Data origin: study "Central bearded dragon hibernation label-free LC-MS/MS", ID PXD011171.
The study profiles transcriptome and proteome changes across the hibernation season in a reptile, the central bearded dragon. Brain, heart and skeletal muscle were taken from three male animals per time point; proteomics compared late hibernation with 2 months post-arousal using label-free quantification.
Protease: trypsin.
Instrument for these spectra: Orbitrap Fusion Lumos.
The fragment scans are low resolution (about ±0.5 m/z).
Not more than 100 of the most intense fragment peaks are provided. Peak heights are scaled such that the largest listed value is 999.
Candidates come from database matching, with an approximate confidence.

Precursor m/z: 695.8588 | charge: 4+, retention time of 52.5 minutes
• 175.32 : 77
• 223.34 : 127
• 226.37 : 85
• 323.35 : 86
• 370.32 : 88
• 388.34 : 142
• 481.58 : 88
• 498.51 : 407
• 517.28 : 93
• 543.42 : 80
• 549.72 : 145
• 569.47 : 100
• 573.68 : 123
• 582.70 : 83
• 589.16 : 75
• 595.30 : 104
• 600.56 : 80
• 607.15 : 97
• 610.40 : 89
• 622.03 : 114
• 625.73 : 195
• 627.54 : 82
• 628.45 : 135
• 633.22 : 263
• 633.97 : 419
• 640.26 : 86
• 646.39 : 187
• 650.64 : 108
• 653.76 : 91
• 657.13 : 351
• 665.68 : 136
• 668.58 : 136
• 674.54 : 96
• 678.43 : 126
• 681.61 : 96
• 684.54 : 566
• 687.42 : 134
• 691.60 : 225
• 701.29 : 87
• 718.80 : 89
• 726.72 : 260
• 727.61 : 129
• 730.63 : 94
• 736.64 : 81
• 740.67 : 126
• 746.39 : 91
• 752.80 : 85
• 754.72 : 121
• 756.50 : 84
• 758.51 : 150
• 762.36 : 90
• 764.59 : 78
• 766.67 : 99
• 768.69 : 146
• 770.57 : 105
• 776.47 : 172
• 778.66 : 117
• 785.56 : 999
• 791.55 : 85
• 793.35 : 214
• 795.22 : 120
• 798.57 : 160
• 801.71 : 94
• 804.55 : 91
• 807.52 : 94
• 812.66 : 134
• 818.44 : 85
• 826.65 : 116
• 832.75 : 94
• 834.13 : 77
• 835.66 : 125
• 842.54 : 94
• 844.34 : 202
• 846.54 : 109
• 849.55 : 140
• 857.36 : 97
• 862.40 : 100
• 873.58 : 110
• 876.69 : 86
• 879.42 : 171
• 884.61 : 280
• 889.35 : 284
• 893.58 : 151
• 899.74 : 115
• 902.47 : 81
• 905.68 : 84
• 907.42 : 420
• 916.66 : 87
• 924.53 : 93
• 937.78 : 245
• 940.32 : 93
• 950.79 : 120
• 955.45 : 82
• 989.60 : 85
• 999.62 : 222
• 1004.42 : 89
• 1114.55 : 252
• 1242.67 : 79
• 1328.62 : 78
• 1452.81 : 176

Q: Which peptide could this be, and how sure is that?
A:
  SYHEEFNPPKVPLKDDVTGEPLIR - confident

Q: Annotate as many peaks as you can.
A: 175.32 [y1], 498.51 [y4], 627.54 [y5], 684.54 [y6], 785.56 [y7], 884.61 [y8], 999.62 [y9], 1114.55 [y10], 1242.67 [y11], 622.03 [y11^2], 678.43 [y12^2], 1452.81 [y13], 776.47 [y14^2], 937.78 [y17^2], 388.34 [b3], 517.28 [b4], 646.39 [b5], 793.35 [b6], 907.42 [b7], 1004.42 [b8], 1328.62 [b11], 834.13 [b14^2], 610.40 [y5-NH3], 370.32 [b3-H2O], 889.35 [y16^2 or b7-H2O], 691.60 [precursor-H2O^4]

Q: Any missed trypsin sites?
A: 2 (after K10 and K14).

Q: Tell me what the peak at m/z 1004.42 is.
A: The ion b8 gives the peak at m/z 1004.42; it corresponds to the first 8 residues (SYHEEFNP), charge 1+.

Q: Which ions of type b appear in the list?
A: b3, b4, b5, b6, b7, b8, b11 and b14.